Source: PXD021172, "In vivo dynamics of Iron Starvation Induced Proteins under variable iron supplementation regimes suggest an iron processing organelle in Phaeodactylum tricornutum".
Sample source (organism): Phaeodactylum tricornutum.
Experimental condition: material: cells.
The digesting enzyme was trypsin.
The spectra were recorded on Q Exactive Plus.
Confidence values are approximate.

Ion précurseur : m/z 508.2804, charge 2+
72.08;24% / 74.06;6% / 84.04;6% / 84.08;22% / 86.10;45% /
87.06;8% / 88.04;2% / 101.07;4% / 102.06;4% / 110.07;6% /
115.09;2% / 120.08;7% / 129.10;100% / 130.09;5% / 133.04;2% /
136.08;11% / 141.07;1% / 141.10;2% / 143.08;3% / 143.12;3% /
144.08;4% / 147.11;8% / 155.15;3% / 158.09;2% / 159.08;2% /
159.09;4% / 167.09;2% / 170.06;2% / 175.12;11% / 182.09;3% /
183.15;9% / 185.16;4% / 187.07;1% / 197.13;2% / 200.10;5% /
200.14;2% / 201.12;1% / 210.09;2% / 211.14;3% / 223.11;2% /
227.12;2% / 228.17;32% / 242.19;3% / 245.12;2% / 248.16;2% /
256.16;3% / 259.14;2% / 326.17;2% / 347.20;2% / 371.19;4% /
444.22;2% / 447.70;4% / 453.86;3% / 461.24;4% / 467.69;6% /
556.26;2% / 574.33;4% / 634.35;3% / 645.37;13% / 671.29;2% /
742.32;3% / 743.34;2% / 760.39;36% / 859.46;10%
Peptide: (+57.02)-VVDALNATR
Est. probability: 90%
Formula: C42H74N14O15; Calculated monoisotopic mass: 1014.5458 Da; Mass error: +0.4 ppm; Share of listed intensity explained: 65%; Backbone bonds with an ion: 7 of 8; Protein: Mitochondria-targeted chaperonin (CPN60_1, B7FQ72); Location: 420-428; Residues the ladder does not order: A7-T8
Peak annotations: 129.10 = a1; 86.10 = immonium L/I; 760.39 = y7; 228.17 = a2; 72.08 = immonium V; 645.37 = y6; 175.12 = y1; 859.46 = y8; 87.06 = immonium N; 74.06 = immonium T; 574.33 = y5; 461.24 = y4; 371.19 = b3; 256.16 = b2; 158.09 = y1-NH3; 159.08 = int DA-CO; 88.04 = immonium D; 347.20 = y3; 444.22 = y4-NH3; 259.14 = y2-NH3; 187.07 = int DA